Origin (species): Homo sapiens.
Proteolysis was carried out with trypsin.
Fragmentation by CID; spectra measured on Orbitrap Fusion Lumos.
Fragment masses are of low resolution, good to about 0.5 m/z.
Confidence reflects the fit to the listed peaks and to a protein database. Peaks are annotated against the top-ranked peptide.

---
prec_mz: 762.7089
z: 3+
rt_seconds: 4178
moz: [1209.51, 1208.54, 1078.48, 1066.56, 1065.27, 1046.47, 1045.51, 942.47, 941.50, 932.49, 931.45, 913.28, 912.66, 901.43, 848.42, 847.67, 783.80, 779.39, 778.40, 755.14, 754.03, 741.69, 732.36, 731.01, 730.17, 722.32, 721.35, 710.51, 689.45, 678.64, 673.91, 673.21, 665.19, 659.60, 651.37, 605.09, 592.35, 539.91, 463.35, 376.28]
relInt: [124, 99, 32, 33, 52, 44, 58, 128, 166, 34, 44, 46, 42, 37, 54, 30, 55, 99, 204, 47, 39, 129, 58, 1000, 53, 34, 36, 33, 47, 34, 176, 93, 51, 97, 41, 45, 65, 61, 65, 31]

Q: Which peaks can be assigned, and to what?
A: 376.28 = y1 | 463.35 = y2 | 539.91 = y7^2+ | 592.35 = y3 | 673.21 = b9^2+ | 689.45 = b4 | 721.35 = y4 | 778.40 = y5 | 779.39 = y5 isotope | 912.66 = b13^2+ | 931.45 = b6 | 941.50 = y6 | 1045.51 = b7 | 1046.47 = b7 isotope | 1078.48 = y7 | 1208.54 = b8

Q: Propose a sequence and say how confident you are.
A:
- (+229.16)-GIC(+57.02)ELENYHYGEESK(+229.16)	confident